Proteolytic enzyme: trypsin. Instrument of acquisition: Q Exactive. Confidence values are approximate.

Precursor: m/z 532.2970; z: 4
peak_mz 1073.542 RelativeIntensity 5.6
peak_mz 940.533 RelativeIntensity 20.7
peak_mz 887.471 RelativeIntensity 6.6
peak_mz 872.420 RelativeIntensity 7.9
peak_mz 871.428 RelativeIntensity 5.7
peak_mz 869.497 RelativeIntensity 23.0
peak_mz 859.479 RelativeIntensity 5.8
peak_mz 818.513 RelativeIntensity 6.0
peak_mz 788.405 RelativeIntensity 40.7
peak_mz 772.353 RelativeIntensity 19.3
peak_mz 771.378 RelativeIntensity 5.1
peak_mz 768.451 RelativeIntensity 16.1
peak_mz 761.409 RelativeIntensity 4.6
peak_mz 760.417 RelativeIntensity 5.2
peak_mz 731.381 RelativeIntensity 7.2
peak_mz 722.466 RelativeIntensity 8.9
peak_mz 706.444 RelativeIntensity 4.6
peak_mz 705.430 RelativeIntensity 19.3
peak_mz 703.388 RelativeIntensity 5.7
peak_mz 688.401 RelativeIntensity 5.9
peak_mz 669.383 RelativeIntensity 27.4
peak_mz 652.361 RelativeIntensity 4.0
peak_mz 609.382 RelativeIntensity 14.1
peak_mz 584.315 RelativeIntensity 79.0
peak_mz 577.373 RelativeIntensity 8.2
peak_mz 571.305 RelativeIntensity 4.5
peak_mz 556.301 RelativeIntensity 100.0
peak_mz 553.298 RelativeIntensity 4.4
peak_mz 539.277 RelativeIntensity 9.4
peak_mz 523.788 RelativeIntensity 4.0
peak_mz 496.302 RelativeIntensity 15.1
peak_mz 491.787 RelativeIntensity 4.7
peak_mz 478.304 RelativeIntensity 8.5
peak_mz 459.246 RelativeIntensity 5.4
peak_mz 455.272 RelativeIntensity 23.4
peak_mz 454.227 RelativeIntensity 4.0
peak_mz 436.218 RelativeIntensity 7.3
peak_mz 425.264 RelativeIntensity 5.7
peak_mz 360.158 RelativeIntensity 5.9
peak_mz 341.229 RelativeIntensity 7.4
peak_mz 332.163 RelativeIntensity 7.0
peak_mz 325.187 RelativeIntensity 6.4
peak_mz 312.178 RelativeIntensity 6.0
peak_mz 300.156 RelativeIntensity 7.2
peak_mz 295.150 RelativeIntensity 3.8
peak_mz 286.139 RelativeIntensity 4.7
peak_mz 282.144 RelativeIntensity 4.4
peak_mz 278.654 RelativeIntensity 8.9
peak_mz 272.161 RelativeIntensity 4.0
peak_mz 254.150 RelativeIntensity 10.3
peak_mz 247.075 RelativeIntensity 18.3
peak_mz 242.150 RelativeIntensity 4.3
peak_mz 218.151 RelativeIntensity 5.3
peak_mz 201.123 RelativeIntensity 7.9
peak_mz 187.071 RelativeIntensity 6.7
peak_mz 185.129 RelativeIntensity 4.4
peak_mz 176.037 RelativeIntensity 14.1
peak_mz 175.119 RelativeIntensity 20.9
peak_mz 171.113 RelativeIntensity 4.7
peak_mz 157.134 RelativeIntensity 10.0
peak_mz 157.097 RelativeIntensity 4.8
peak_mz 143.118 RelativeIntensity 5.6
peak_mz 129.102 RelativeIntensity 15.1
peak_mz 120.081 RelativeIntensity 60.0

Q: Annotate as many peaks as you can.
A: 120.081 (F immonium), 129.102 (internal-GV-CO), 143.118 (internal-GL-CO), 157.097 (internal-GV), 157.134 (internal-AL-CO), 171.113 (internal-GL), 175.119 (y1), 185.129 (internal-AL), 187.071 (internal-EG), 201.123 (internal-TV), 242.150 (internal-GLA), 254.150 (internal-ATV-H2O), 272.161 (internal-ATV), 278.654 (y4++), 282.144 (internal-EGL-H2O), 286.139 (internal-GVE), 295.150 (y2-NH3), 300.156 (internal-EGL), 312.178 (y2), 341.229 (b3), 455.272 (b4), 459.246 (y3), 539.277 (y4-NH3), 556.301 (y4), 584.315 (b5), 652.361 (y5-NH3), 669.383 (y5), 703.388 (a6), 731.381 (b6), 760.417 (a7), 761.409 (a7 isotope), 768.451 (y6), 771.378 (b7-NH3), 788.405 (b7), 859.479 (a8), 869.497 (y7), 887.471 (b8), 940.533 (y8), 1073.542 (b10)

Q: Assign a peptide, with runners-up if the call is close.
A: RALNEFGVEGLATVIPFHR, highly likely

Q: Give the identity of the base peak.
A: The peak at m/z 556.301 is assigned to y4, which represents the last 4 residues (PFHR), charge 1+.